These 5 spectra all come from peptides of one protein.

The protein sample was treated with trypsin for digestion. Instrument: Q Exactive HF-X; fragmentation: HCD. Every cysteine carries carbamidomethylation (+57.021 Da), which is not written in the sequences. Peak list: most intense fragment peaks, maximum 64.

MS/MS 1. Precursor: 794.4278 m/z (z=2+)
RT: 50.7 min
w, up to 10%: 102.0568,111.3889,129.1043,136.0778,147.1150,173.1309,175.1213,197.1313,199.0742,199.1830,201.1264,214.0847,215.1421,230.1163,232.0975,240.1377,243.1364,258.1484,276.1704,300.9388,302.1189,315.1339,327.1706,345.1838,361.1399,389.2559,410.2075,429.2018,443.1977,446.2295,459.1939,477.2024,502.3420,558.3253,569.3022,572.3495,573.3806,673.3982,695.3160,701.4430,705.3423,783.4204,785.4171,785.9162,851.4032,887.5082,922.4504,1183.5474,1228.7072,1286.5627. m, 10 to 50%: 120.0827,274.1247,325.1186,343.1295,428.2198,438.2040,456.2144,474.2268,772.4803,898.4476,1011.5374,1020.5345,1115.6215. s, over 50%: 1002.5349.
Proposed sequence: ESGSLINDAQALITR
Confidence: fairly confident, 90%
Interpreted peaks: [(102.0568, "a1"), (175.1213, "y1"), (199.0742, "b2-H2O"), (214.0847, "SGS-H2O internal"), (232.0975, "SGS internal"), (240.1377, "GSL-H2O internal"), (258.1484, "GSL internal"), (276.1704, "y2"), (315.1339, "DAQ internal"), (343.1295, "b4-H2O"), (345.1838, "SGSL internal"), (361.1399, "b4"), (389.2559, "y3"), (446.2295, "a5"), (456.2144, "b5-H2O"), (474.2268, "b5"), (502.3420, "y4"), (569.3022, "b6-H2O"), (573.3806, "y5"), (701.4430, "y6"), (772.4803, "y7"), (785.9162, "p-NH3²⁺"), (887.5082, "y8")]

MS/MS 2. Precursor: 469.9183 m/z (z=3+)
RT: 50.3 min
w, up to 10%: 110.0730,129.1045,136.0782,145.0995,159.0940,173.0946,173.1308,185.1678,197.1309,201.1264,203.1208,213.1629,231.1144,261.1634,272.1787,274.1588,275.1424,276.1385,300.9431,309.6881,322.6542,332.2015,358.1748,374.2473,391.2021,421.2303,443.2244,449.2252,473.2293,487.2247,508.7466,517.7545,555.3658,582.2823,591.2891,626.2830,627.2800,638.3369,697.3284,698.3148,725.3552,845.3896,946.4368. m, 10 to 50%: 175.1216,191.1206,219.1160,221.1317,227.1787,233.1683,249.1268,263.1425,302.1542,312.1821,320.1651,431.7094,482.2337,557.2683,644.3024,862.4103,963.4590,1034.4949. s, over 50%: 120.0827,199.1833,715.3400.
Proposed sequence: IIFATFASNMHR
Confidence: confident, 99%
Interpreted peaks: [(110.0730, "imm. H"), (120.0827, "imm. F"), (145.0995, "AT-CO internal"), (173.0946, "AT internal"), (175.1216, "y1"), (191.1206, "FA-CO internal"), (199.1833, "a2"), (219.1160, "FA internal"), (221.1317, "TF-CO internal"), (227.1787, "b2"), (231.1144, "TF-H2O internal"), (233.1683, "IF-CO internal"), (249.1268, "TF internal"), (261.1634, "IF internal"), (302.1542, "FAT-H2O internal"), (312.1821, "y2"), (320.1651, "FAT internal"), (322.6542, "y5²⁺"), (332.2015, "IFA internal"), (358.1748, "y6²⁺"), (374.2473, "b3"), (391.2021, "ATFA internal"), (431.7094, "y7²⁺"), (443.2244, "y3"), (473.2293, "y8-H2O²⁺"), (482.2337, "y8²⁺"), (508.7466, "y9-H2O²⁺"), (517.7545, "y9²⁺"), (557.2683, "y4"), (582.2823, "y10-H2O²⁺"), (591.2891, "y10²⁺"), (627.2800, "y5-NH3"), (644.3024, "y5"), (697.3284, "y6-H2O"), (698.3148, "y6-NH3"), (715.3400, "y6"), (845.3896, "y7-NH3"), (862.4103, "y7"), (946.4368, "y8-NH3"), (963.4590, "y8"), (1034.4949, "y9")]

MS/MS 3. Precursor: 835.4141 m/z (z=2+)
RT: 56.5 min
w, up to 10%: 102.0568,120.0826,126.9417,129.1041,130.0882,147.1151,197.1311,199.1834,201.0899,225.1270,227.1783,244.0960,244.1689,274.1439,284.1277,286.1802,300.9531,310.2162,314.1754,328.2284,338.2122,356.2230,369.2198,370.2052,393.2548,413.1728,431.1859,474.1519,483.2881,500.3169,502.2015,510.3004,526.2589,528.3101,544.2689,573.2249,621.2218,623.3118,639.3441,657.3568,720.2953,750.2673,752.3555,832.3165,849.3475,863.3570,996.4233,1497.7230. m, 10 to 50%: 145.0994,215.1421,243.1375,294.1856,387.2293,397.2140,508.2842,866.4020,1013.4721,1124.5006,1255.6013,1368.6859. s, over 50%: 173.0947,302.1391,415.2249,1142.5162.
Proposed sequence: TAELIEFNEDDVFK
Confidence: confident, 99%
Interpreted peaks: [(102.0568, "imm. E"), (120.0826, "imm. F"), (129.1041, "y1-H2O"), (130.0882, "y1-NH3"), (145.0994, "a2"), (147.1151, "y1"), (173.0947, "b2"), (199.1834, "LI-CO internal"), (201.0899, "AE internal"), (215.1421, "EL-CO internal"), (225.1270, "EL-H2O internal"), (227.1783, "LI internal"), (243.1375, "EL internal"), (244.0960, "NE internal"), (274.1439, "a3"), (284.1277, "b3-H2O"), (294.1856, "y2"), (302.1391, "b3"), (314.1754, "AEL internal"), (338.2122, "ELI-H2O internal"), (356.2230, "ELI internal"), (387.2293, "a4"), (393.2548, "y3"), (397.2140, "b4-H2O"), (415.2249, "b4"), (474.1519, "NEDD internal"), (500.3169, "a5"), (508.2842, "y4"), (510.3004, "b5-H2O"), (528.3101, "b5"), (623.3118, "y5"), (639.3441, "b6-H2O"), (657.3568, "b6"), (752.3555, "y6"), (866.4020, "y7"), (1013.4721, "y8"), (1124.5006, "y9-H2O"), (1142.5162, "y9"), (1255.6013, "y10"), (1368.6859, "y11"), (1497.7230, "y12")]

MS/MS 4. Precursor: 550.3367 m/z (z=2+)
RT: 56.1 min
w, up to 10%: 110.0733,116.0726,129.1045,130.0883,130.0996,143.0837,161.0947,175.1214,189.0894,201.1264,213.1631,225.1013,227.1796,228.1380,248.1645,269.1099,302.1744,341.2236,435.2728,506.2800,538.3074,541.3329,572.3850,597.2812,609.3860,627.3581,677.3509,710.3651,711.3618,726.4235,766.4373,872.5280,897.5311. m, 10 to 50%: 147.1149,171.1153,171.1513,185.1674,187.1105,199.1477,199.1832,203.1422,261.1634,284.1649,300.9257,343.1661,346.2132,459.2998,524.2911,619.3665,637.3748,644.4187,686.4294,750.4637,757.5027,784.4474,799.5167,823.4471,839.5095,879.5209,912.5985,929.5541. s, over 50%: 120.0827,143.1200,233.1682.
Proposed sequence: GIGDIGSIVLR
Confidence: confident, 99%
Interpreted peaks: [(143.1200, "a2"), (171.1153, "b2"), (175.1214, "y1"), (228.1380, "b3"), (343.1661, "b4"), (541.3329, "p-H2O²⁺"), (644.4187, "y6"), (757.5027, "y7"), (872.5280, "y8"), (929.5541, "y9")]

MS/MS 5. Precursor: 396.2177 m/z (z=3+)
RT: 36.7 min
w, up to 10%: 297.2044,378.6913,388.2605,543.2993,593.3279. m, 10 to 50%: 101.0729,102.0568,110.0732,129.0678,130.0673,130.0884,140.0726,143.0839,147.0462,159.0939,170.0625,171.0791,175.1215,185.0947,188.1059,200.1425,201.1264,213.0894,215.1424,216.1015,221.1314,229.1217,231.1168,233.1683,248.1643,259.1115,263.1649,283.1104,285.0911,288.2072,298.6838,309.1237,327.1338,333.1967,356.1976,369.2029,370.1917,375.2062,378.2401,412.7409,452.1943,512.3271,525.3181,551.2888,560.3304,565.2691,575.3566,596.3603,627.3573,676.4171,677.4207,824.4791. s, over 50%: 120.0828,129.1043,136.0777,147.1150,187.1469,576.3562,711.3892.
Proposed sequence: NTFIDAHQIK
Confidence: confident, 99%
Interpreted peaks: [(101.0729, "imm. Q"), (110.0732, "imm. H"), (120.0828, "imm. F"), (129.1043, "y1-H2O"), (130.0884, "y1-NH3"), (147.1150, "y1"), (188.1059, "a2"), (216.1015, "b2"), (263.1649, "y4²⁺"), (298.6838, "y5²⁺"), (356.1976, "y6²⁺"), (388.2605, "y3"), (412.7409, "y7²⁺"), (452.1943, "DAHQ internal"), (525.3181, "y4"), (596.3603, "y5"), (711.3892, "y6"), (824.4791, "y7")]

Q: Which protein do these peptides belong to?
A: Ribonuclease J (rnjA, A0A1D2KE14, Brochothrix thermosphacta).

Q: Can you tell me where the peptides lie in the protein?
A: TAELIEFNEDDVFK (116-129), IIFATFASNMHR (226-237), NTFIDAHQIK (277-286), GIGDIGSIVLR (446-456), ESGSLINDAQALITR (496-510).

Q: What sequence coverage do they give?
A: They account for 62 of the protein's 558 residues (11%).